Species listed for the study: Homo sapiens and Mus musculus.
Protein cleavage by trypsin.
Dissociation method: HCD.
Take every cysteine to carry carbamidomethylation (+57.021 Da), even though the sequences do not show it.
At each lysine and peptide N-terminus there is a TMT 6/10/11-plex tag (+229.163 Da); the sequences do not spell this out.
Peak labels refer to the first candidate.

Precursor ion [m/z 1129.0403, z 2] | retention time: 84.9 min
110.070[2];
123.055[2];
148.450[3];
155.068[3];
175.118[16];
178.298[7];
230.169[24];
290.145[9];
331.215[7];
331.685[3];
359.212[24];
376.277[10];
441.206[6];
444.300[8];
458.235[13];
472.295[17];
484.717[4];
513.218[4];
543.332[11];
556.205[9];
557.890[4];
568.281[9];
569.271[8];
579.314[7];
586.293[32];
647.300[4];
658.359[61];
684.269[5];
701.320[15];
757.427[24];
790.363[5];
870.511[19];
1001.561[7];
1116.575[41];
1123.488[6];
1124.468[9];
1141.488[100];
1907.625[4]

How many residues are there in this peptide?
Residue count: 18.

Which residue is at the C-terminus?
R, that is, arginine.

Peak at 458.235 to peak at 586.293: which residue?
The gap equals 128.058 and corresponds to glutamine (Q), which has a residue mass of 128.059.

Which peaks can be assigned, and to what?
y1	175.118
y4	458.235
y5	586.293
y6	701.320
y10	1141.488
b1	359.212
b2	472.295
b3	543.332
b4	658.359
b5	757.427
b6	870.511
b8	1116.575
y4-NH3	441.206
y5-H2O	568.281
y5-NH3	569.271
y10-H2O	1123.488
y10-NH3	1124.468
a1	331.215
a2	444.300
int. PPMDD	556.205
int. PPMDDQ	684.269
intact tag	230.169

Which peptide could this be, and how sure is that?
ELADVLMDPPMDDQPGER 0.99

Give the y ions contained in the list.
y1, y4, y5, y6 and y10.

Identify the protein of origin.
Rab GTPase-activating protein 1 (Rabgap1, A2AWA9, Mus musculus), residues 63 to 80.